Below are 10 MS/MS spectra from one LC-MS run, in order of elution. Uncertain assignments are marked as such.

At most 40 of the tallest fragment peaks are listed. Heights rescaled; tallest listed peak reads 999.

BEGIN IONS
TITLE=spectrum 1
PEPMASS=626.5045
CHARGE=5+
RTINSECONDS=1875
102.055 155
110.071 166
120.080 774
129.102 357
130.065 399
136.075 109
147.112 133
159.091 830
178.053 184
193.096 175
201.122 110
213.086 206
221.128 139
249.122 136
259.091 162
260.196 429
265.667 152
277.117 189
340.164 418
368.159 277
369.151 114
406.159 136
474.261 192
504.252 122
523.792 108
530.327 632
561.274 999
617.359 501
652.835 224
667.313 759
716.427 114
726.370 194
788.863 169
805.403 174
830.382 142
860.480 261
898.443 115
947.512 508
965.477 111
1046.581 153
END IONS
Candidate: SSGHGNTRPINPDWGTFEEVSGSVSPGTKK
Match probability: 99%
Formula: C134H206N40O47
Share of listed intensity explained: 80%
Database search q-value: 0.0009
Peak annotations: 147.112 -> y1, 530.327 -> y5, 265.667 -> y5^2+, 617.359 -> y6, 716.427 -> y7, 860.480 -> y9, 947.512 -> y10, 474.261 -> y10^2+, 1046.581 -> y11, 523.792 -> y11^2+, 652.835 -> y13^2+, 726.370 -> y14^2+, 805.403 -> y16^2+, 898.443 -> y17^2+, 369.151 -> b4, 504.252 -> b10^2+, 561.274 -> b11^2+, 667.313 -> b13^2+, 788.863 -> b15^2+, 129.102 -> y1-H2O, 830.382 -> b16-H2O^2+, 213.086 -> internal-PD, 221.128 -> internal-TF-CO, 249.122 -> internal-TF, 259.091 -> internal-EE, 277.117 -> internal-FE, 406.159 -> internal-FEE, 102.055 -> immonium E, 110.071 -> immonium H, 120.080 -> immonium F, 159.091 -> immonium W

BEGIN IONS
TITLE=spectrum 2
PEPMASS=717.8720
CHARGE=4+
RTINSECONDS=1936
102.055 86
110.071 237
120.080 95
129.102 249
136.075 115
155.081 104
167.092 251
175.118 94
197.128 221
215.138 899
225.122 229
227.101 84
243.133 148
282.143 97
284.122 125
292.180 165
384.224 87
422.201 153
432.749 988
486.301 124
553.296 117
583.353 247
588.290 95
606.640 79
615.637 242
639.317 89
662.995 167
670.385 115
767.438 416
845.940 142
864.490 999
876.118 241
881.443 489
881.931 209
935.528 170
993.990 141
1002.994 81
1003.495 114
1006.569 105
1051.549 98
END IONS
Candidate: ELGPEQLTHH[+57.0215]LQEVGHAAPPSPPLTR
Match probability: 10%
Alternatives: ELGPEQLTHHLQEVGH[+57.0215]AAPPSPPLTR - 10%; ELGPEQLTH[+57.0215]HLQEVGHAAPPSPPLTR - 10%; none of these - 70%
The fragments leave the site open.
Peak annotations (best match): 175.118 -> y1, 486.301 -> y4, 583.353 -> y5, 292.180 -> y5^2+, 670.385 -> y6, 767.438 -> y7, 384.224 -> y7^2+, 864.490 -> y8, 432.749 -> y8^2+, 935.528 -> y9, 1006.569 -> y10, 1051.549 -> y19^2+, 876.118 -> y24^3+, 243.133 -> b2, 1002.994 -> b18^2+, 225.122 -> b2-H2O, 282.143 -> b3-H2O, 993.990 -> b18-H2O^2+, 102.055 -> a1, 215.138 -> a2, 155.081 -> internal-GP, 227.101 -> internal-PE, 284.122 -> internal-GPE, 110.071 -> immonium H, 1003.495 -> b18^2+ iso1

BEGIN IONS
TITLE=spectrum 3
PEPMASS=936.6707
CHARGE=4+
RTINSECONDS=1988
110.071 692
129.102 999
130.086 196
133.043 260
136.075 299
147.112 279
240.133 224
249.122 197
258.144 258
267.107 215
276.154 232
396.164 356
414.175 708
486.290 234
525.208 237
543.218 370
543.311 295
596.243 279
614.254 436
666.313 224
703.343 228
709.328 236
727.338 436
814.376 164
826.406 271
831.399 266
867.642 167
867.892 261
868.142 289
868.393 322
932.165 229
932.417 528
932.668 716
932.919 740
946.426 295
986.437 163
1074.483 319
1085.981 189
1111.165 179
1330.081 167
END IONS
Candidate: EFHEAIVC[+57.0215]VGMDK[+57.0215]SEIMYTDEKQDQC[+57.0215]GPLEK
Match probability: 30%
Alternatives: EFHEAIVC[+57.0215]VGM[+57.0215]DKSEIMYTDEKQDQC[+57.0215]GPLEK - 20%; EFHEAIVC[+57.0215]VGMD[+57.0215]KSEIMYTDEKQDQC[+57.0215]GPLEK - 15%; none of these - 35%
The fragments leave the site open.
Peak annotations (best match): 147.112 -> y1, 276.154 -> y2, 486.290 -> y4, 543.311 -> y5, 703.343 -> y6, 831.399 -> y7, 946.426 -> y8, 1074.483 -> y9, 666.313 -> y11^2+, 1085.981 -> y18^2+, 1330.081 -> y22^2+, 867.642 -> y29^4+, 414.175 -> b3, 543.218 -> b4, 614.254 -> b5, 727.338 -> b6, 826.406 -> b7, 986.437 -> b8, 129.102 -> y1-H2O, 130.086 -> y1-NH3, 258.144 -> y2-H2O, 814.376 -> y7-NH3, 396.164 -> b3-H2O, 525.208 -> b4-H2O, 596.243 -> b5-H2O, 709.328 -> b6-H2O, 249.122 -> a2, 932.165 -> precursor-H2O^4+, 932.417 -> precursor-NH3^4+, 267.107 -> internal-HE, 110.071 -> immonium H, 133.043 -> immonium C(cam), 136.075 -> immonium Y, 867.892 -> y29^4+ iso1, 868.142 -> y29^4+ iso2, 868.393 -> y29^4+ iso3, 932.668 -> precursor-NH3^4+ iso1, 932.919 -> precursor-NH3^4+ iso2

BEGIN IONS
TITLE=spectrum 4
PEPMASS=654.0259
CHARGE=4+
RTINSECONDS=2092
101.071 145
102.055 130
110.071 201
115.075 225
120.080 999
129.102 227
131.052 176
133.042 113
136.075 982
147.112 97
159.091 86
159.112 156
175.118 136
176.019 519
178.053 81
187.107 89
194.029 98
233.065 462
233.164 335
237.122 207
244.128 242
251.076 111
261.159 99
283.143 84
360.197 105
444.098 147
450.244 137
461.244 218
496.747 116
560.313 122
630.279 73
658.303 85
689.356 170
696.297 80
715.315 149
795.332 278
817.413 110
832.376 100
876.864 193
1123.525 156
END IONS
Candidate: TYQASYFYC[+57.0215]DAN[-17.0265]HTEDTIQFR
Match probability: 35%
Alternatives: none of these - 65%
Peak annotations: 175.118 -> y1, 450.244 -> y3, 715.315 -> y12^2+, 795.332 -> y13^2+, 876.864 -> y14^2+, 696.297 -> b6-H2O, 237.122 -> a2, 101.071 -> immonium Q, 102.055 -> immonium E, 110.071 -> immonium H, 120.080 -> immonium F, 133.042 -> immonium C(cam), 136.075 -> immonium Y

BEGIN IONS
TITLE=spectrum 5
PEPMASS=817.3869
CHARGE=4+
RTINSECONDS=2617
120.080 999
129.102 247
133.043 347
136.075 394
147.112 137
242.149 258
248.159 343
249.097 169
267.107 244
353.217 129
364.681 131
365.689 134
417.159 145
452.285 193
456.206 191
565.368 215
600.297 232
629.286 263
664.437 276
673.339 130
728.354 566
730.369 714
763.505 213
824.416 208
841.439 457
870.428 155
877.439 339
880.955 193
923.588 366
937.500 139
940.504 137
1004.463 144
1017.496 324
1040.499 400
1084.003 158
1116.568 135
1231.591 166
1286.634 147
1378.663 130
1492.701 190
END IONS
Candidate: IQGETAQIVC[+57.0215]SASDVDVNFDVFLQHEDTK selected as M+1
Match probability: 99%
Formula: C140H217N37O51S
Share of listed intensity explained: 57%
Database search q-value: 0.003
Peak annotations: 147.112 -> y1, 248.159 -> y2, 629.286 -> y5, 870.428 -> y7, 1017.496 -> y8, 1116.568 -> y9, 1231.591 -> y10, 1378.663 -> y11, 1492.701 -> y12, 1004.463 -> y17^2+, 242.149 -> b2, 600.297 -> b6, 728.354 -> b7, 841.439 -> b8, 940.504 -> b9, 129.102 -> y1-H2O, 824.416 -> b8-NH3, 249.097 -> internal-HE-H2O, 267.107 -> internal-HE, 417.159 -> internal-SDVD, 120.080 -> immonium F, 133.043 -> immonium C(cam)

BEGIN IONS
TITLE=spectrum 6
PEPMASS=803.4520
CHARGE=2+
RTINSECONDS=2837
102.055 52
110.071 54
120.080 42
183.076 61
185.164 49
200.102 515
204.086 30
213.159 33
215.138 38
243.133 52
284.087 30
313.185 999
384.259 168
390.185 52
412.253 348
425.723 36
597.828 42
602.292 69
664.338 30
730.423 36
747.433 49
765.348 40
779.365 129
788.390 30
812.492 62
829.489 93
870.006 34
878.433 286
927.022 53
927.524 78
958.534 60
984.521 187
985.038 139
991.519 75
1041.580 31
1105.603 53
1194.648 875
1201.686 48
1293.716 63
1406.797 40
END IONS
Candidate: AQLVPLPVSVHVEFA
Match probability: 90%
Formula: C76H120N18O20
Share of listed intensity explained: 67%
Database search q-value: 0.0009
Peak annotations: 602.292 -> y5, 788.390 -> y7, 1194.648 -> y11, 597.828 -> y11^2+, 1293.716 -> y12, 1406.797 -> y13, 200.102 -> b2, 313.185 -> b3, 412.253 -> b4, 183.076 -> b2-NH3, 384.259 -> a4, 185.164 -> internal-LV-CO, 213.159 -> internal-LV, 102.055 -> immonium E, 110.071 -> immonium H, 120.080 -> immonium F

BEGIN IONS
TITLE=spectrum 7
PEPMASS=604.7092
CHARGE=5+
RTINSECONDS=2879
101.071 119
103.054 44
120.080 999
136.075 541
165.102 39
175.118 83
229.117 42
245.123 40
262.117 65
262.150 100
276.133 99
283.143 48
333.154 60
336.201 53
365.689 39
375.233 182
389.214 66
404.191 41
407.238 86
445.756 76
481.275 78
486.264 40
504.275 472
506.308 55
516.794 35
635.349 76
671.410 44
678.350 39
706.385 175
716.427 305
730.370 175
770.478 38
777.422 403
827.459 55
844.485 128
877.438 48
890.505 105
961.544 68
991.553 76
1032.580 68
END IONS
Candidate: VVHAVEAALAAFNAQNN[+0.9840]GSYFQLVEISR
Match probability: 55%
Alternatives: VVHAVEAALAAFN[+0.9840]AQNNGSYFQLVEISR - 15%; VVHAVEAALAAFNAQN[+0.9840]NGSYFQLVEISR - 15%; none of these - 15%
Peak annotations (best match): 175.118 -> y1, 262.150 -> y2, 375.233 -> y3, 504.275 -> y4, 716.427 -> y6, 844.485 -> y7, 991.553 -> y8, 336.201 -> b3, 407.238 -> b4, 506.308 -> b5, 635.349 -> b6, 706.385 -> b7, 777.422 -> b8, 389.214 -> b8^2+, 890.505 -> b9, 445.756 -> b9^2+, 961.544 -> b10, 481.275 -> b10^2+, 1032.580 -> b11, 516.794 -> b11^2+, 245.123 -> y2-NH3, 486.264 -> y4-H2O, 827.459 -> y7-NH3, 229.117 -> internal-VE, 262.117 -> internal-FN, 276.133 -> internal-FQ, 333.154 -> internal-AFN, 404.191 -> internal-AAFN, 101.071 -> immonium Q, 120.080 -> immonium F, 136.075 -> immonium Y

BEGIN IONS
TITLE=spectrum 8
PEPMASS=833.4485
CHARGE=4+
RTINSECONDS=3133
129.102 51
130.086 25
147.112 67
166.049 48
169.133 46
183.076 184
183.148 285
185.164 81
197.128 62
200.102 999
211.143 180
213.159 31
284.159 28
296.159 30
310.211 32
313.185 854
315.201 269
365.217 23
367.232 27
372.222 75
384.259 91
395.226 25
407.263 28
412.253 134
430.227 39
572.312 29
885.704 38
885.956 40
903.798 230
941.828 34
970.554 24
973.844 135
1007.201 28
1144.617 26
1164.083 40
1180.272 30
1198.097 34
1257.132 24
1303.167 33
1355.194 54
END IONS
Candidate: AQLVPLPVSVH[+57.0215]VEFAVAATDC[+57.0215]VAKEVIDPAK
Match probability: 30%
Alternatives: none of these - 70%
Peak annotations: 147.112 -> y1, 315.201 -> y3, 430.227 -> y4, 970.554 -> y9, 1164.083 -> y21^2+, 1257.132 -> y23^2+, 1355.194 -> y25^2+, 903.798 -> y25^3+, 973.844 -> y27^3+, 200.102 -> b2, 313.185 -> b3, 412.253 -> b4, 129.102 -> y1-H2O, 130.086 -> y1-NH3, 183.076 -> b2-NH3, 296.159 -> b3-NH3, 395.226 -> b4-NH3, 384.259 -> a4, 169.133 -> internal-VP-CO, 183.148 -> internal-PL-CO, 185.164 -> internal-LV-CO, 197.128 -> internal-VP, 211.143 -> internal-PL, 213.159 -> internal-LV, 284.159 -> internal-PVS, 310.211 -> internal-LVP, 407.263 -> internal-VPLP

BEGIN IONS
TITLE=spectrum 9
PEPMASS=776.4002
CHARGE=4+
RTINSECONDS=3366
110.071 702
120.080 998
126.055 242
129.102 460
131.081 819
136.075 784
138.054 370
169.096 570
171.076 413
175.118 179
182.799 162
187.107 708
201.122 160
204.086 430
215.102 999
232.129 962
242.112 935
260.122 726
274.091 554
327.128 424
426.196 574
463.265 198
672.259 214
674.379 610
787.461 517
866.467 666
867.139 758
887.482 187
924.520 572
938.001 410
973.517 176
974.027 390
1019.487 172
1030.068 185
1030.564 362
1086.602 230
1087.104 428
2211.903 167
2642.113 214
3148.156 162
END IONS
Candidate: [+57.0215]-TTMDPNDVILATHASVDNLLHLSGLLER
Match probability: 35%
Alternatives: none of these - 65%
Peak annotations: 175.118 -> y1, 674.379 -> y6, 787.461 -> y7, 924.520 -> y8, 887.482 -> y16^2+, 938.001 -> y17^2+, 973.517 -> y18^2+, 1030.068 -> y19^2+, 1086.602 -> y20^2+, 866.467 -> y24^3+, 260.122 -> b2, 242.112 -> b2-H2O, 131.081 -> a1, 232.129 -> a2, 169.096 -> internal-SV-H2O, 187.107 -> internal-SV, 201.122 -> internal-LS, 215.102 -> internal-DV, 327.128 -> internal-DPN, 426.196 -> internal-PNDV, 110.071 -> immonium H, 974.027 -> y18^2+ iso1, 1030.564 -> y19^2+ iso1, 1087.104 -> y20^2+ iso1

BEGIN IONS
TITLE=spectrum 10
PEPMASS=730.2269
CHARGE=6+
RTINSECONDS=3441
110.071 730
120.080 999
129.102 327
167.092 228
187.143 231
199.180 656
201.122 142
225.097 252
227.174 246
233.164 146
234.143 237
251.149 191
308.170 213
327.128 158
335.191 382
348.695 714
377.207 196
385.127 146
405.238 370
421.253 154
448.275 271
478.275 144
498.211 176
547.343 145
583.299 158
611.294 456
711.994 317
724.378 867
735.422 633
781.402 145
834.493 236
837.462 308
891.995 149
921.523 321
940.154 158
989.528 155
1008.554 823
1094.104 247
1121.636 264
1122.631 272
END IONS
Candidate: none found

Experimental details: Source species: Equus caballus. The study compares the protein composition and the site-specific N-glycosylation of four commercial pregnant mare serum gonadotropin (equine chorionic gonadotropin) products by proteomics. Each product is one run, analysed for protein identification and glycopeptides. The sample: material: pregnant mare serum gonadotropin product; product: company A. Digestion: trypsin. Measured on Q Exactive.